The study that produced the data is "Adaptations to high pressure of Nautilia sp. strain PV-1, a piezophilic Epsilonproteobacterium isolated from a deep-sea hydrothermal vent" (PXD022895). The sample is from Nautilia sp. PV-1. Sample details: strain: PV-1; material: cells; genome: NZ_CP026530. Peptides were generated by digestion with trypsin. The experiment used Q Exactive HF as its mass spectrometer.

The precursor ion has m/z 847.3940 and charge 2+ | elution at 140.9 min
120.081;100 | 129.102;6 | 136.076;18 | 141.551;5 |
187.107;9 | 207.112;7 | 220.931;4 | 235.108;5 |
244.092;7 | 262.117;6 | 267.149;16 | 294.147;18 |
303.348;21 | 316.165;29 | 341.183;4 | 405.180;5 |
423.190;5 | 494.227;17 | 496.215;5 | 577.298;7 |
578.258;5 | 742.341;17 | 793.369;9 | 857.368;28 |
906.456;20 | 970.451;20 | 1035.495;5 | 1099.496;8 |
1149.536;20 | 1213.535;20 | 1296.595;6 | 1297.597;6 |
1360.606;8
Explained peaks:
- 294.147: y2
- 423.190: y3
- 494.227: y4
- 742.341: y6
- 857.368: y7
- 970.451: y8
- 1099.496: y9
- 1213.535: y10
- 1360.606: y11
- 187.107: b2
- 129.102: y1-H2O
- 405.180: y3-H2O
- 577.298: y5-CH4SO
- 793.369: y7-CH4SO
- 906.456: y8-CH4SO
- 1035.495: y9-CH4SO
- 1149.536: y10-CH4SO
- 316.165: b3-H2O
- 578.258: b5-NH3
- 207.112: int. SF-CO
- 235.108: int. SF
- 244.092: int. NE
- 262.117: int. FN
- 496.215: int. SFFN
- 120.081: imm(F)
Best candidate: VSFFNELDTFAEM[Oxidation]K
Match confidence: 99%
PTMs: oxidation on M13; Monoisotopic mass: 1692.7705 Da; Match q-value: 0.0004